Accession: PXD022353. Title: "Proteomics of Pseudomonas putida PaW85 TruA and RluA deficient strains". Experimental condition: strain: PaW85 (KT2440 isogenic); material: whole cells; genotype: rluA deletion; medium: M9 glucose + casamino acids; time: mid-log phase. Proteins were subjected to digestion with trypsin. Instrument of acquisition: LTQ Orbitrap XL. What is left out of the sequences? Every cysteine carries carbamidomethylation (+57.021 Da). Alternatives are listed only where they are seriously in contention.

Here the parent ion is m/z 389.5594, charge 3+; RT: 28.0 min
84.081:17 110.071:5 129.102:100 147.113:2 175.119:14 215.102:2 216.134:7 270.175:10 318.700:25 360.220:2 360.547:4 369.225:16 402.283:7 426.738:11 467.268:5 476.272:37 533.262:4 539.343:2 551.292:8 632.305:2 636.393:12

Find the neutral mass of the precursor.
The expression (m/z − 1.00728) × 3 evaluates to 1165.656 Da.

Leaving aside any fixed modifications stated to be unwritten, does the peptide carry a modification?
No modifications to list.

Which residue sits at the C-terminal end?
Arginine, symbol R.

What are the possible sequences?
SKVDTPHVKR (0.99)

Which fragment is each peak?
84.081 -> imm(K-NH3), 110.071 -> imm(H), 175.119 -> y1, 215.102 -> internal VD, 216.134 -> b2, 270.175 -> y4++, 318.700 -> y5++, 360.220 -> y6-H2O++, 360.547 -> y9+++, 369.225 -> y6++, 402.283 -> y3, 426.738 -> y7++, 467.268 -> y8-H2O++, 476.272 -> y8++, 539.343 -> y4, 636.393 -> y5